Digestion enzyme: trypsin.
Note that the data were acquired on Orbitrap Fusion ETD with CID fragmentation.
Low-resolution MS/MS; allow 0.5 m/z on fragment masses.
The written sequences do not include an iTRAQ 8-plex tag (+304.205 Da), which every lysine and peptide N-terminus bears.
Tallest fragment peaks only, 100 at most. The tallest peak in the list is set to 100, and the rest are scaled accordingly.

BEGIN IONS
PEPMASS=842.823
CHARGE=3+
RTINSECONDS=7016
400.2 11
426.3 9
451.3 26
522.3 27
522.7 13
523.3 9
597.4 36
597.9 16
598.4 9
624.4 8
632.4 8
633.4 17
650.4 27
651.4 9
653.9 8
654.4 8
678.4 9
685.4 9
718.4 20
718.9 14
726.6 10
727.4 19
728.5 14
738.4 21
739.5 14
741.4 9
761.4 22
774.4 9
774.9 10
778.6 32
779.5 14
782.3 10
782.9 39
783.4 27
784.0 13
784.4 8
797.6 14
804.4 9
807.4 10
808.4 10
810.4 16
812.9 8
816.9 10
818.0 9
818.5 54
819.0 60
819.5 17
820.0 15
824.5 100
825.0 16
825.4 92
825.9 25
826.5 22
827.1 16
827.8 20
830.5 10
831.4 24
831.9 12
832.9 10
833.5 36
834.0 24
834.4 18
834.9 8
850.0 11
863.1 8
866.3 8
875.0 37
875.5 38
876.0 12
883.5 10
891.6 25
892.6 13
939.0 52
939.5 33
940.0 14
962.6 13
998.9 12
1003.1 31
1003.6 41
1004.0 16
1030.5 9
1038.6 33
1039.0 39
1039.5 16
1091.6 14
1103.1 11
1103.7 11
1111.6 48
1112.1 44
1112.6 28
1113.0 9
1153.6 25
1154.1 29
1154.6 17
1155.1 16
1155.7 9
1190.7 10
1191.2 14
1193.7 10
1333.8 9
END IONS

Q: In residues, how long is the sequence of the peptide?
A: Residues: 14.

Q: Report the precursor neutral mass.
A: In daltons, 2525.447, from (m/z − 1.00728) × 3.

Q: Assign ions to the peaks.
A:
y(1): 451.3
y(2): 522.3
y(3): 650.4
y(4): 778.6
y(5): 891.6
y(6): 962.6
y(7): 1091.6
y(9): 1333.8
b(5): 1193.7
b(5)++: 597.4
b(6)++: 653.9
b(7)++: 718.4
b(8)++: 782.9
b(9)++: 818.5
b(10)++: 875.5
b(11)++: 939.0
b(12)++: 1003.6
b(13)++: 1039.0
y(3)-H2O: 632.4
b(2)-H2O: 833.5
b(10)-H2O++: 866.3
y(3) M+1: 651.4
y(4) M+1: 779.5
y(5) M+1: 892.6

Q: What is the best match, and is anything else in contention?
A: NKLNDLEEALQQAK
Posterior probability: 99%
Other candidates: none

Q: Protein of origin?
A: Keratin, type II cytoskeletal 2 epidermal (KRT2, P35908), residues 440 to 453.

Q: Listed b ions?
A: b5, b6, b7, b8, b9, b10, b11, b12 and b13.

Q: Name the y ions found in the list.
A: y1, y2, y3, y4, y5, y6, y7 and y9.